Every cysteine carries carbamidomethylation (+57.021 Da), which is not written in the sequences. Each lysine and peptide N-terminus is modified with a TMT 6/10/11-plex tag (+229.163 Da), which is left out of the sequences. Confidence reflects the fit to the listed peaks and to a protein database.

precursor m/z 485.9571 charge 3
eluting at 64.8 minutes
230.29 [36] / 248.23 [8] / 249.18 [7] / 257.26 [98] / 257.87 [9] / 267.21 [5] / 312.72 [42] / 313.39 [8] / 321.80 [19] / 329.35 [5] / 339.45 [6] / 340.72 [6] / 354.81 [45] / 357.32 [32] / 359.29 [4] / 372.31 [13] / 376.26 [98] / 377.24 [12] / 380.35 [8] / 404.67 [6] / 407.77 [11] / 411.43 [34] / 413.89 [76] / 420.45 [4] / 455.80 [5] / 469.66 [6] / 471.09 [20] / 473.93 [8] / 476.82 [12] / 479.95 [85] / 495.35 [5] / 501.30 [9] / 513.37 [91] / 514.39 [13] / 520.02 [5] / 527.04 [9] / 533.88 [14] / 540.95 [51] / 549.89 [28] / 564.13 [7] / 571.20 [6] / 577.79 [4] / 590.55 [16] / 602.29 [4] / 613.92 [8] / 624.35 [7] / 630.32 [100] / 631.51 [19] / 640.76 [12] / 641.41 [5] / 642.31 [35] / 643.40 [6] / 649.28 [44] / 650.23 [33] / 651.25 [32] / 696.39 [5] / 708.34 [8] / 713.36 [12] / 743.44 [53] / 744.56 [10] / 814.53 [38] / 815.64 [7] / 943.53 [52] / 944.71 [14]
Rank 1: VTAELAEHK 0.99
Modified residues: only the fixed ones
Theoretical neutral mass: 1454.8499 Da
Intensity explained: 66%
Bonds covered: 7 of 8
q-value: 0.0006
Protein: Uncharacterized protein (PAPYR_6897, A0ABQ8UGV2)
Species: Paratrimastix pyriformis
Measured neutral mass: 1454.849 Da
What each peak is: y2^2+ (257.26), y3^2+ (321.80), b1 (329.35), y4^2+ (357.32), y1-17 (359.29), b5^2+ (372.31), y1 (376.26), y1 iso1 (377.24), b6^2+ (407.77), y5^2+ (413.89), p-18^3+ (479.95), y2-18 (495.35), b3 (501.30), y2 (513.37), y2 iso1 (514.39), b8^2+ (540.95), y3-18 (624.35), b4 (630.32), b4 iso1 (631.51), y3 (642.31), y3 iso1 (643.40), y4-17 (696.39), y4 (713.36), b5 (743.44), b5 iso1 (744.56), b6 (814.53), b6 iso1 (815.64), b7 (943.53), b7 iso1 (944.71)

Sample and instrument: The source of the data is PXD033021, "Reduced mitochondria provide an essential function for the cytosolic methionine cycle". Biological source: Paratrimastix pyriformis. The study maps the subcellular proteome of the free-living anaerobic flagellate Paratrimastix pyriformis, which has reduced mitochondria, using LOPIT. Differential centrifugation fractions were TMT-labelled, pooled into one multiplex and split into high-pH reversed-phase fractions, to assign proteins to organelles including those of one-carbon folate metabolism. Experimental condition: material: cells; tmt channels: differential centrifugation subcellular fractions (LOPIT). The protease used was trypsin. How were the spectra acquired? On Orbitrap Fusion, using CID. Fragments were measured at unit resolution, so match them within 0.5 m/z.